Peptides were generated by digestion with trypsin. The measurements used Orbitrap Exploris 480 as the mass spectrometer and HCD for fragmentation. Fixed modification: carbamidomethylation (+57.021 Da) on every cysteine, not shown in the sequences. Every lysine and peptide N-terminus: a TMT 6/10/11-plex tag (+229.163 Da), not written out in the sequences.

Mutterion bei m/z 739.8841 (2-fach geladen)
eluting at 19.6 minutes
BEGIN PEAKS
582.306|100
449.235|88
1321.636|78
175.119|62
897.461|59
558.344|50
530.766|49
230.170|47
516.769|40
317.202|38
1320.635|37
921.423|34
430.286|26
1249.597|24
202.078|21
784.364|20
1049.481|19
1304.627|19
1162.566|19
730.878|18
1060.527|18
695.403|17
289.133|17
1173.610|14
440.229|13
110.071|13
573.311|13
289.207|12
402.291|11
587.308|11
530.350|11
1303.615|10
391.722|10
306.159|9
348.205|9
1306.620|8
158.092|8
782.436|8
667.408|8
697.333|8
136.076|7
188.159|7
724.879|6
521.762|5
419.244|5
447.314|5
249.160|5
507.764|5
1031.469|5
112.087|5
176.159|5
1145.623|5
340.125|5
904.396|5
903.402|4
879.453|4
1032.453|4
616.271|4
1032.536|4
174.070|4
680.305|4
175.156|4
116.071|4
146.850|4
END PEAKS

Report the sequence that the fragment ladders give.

Precursor: m/z 739.8841; charge: 2+; neutral mass: 1477.754 Da.

y ions: C-terminus first, starting mass water plus a proton (19.018):
y1 175.119: +156.101 = R
y2 306.159: +131.040 = M
y3 419.244: +113.085 = L/I
y4 582.306: +163.062 = Y
y5 697.333: +115.027 = D
y6 784.364: +87.031 = S
y7 921.423: +137.059 = H
y8 1049.481: +128.058 = Q
y9 1162.566: +113.085 = L/I
End of the y ladder to MH+: 316.19 = S with the terminal +229.16

b series, read from the N-terminus, starting from a proton (1.007):
b1 317.202: +316.195 = S with the terminal +229.16
b2 430.286: +113.084 = L/I
b3 558.344: +128.058 = Q
b4 695.403: +137.059 = H
b5 782.436: +87.033 = S
b6 897.461: +115.025 = D
b7 1060.527: +163.066 = Y
b8 1173.610: +113.083 = L/I
Interval from the last b ion to the full peptide (MH+ less H2O): 287.14 = a mass that would fit M + R, or T + W

Answer: the peptide is SLQHSDYIMR, with calculated mass 1477.755 Da. These steps cannot tell L from I.

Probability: 99%
Identified fragments:
| m/z | ion |
|---|---|
| 175.119 | y1 |
| 306.159 | y2 |
| 419.244 | y3 |
| 582.306 | y4 |
| 697.333 | y5 |
| 784.364 | y6 |
| 921.423 | y7 |
| 1049.481 | y8 |
| 1162.566 | y9 |
| 317.202 | b1 |
| 430.286 | b2 |
| 558.344 | b3 |
| 695.403 | b4 |
| 782.436 | b5 |
| 391.722 | b5^2 |
| 897.461 | b6 |
| 449.235 | b6^2 |
| 1060.527 | b7 |
| 530.766 | b7^2 |
| 1173.610 | b8 |
| 587.308 | b8^2 |
| 158.092 | y1-NH3 |
| 289.133 | y2-NH3 |
| 680.305 | y5-NH3 |
| 904.396 | y7-NH3 |
| 1031.469 | y8-H2O |
| 1032.453 | y8-NH3 |
| 879.453 | b6-H2O |
| 440.229 | b6-H2O^2 |
| 521.762 | b7-H2O^2 |
| 289.207 | a1 |
| 402.291 | a2 |
| 530.350 | a3 |
| 667.408 | a4 |
| 1032.536 | a7 |
| 730.878 | prec-H2O^2 |
| 340.125 | int(HSD) |
| 110.071 | imm. H |
| 112.087 | imm. R-NH3 |
| 136.076 | imm. Y |
| 230.170 | tag ion |